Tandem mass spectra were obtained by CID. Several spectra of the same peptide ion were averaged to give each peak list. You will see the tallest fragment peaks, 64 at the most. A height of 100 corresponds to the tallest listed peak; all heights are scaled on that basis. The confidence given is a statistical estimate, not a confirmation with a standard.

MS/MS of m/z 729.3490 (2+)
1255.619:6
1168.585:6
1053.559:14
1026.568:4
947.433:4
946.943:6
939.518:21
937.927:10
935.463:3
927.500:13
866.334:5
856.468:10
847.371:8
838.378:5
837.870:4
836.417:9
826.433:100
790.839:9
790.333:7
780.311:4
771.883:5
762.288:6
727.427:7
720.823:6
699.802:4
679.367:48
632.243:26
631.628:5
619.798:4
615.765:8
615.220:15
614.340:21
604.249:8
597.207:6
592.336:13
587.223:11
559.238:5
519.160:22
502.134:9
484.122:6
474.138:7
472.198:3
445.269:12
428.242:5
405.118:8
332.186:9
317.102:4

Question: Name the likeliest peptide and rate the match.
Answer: DSSDNIFSFLNAK
Chance of being right: 99%

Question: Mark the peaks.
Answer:
- 332.186: y(3)
- 445.269: y(4)
- 592.336: y(5)
- 679.367: y(6)
- 826.433: y(7)
- 939.518: y(8)
- 1053.559: y(9)
- 1168.585: y(10)
- 1255.619: y(11)
- 405.118: b(4)
- 519.160: b(5)
- 632.243: b(6)
- 866.334: b(8)
- 428.242: y(4)-NH3
- 619.798: y(11)-NH3++
- 502.134: b(5)-NH3
- 615.220: b(6)-NH3
- 762.288: b(7)-NH3
- 604.249: a(6)
- 720.823: precursor-NH3++
- 317.102: int. SDN

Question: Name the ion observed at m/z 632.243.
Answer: m/z 632.243 = b(6); the first 6 residues (DSSDNI), charge 1+.

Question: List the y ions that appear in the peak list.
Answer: y3, y4, y5, y6, y7, y8, y9, y10 and y11.

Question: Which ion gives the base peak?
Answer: That's y(7) at m/z 826.433, in other words the last 7 residues (FSFLNAK), charge 1+.

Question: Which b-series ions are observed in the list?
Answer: b4, b5, b6 and b8.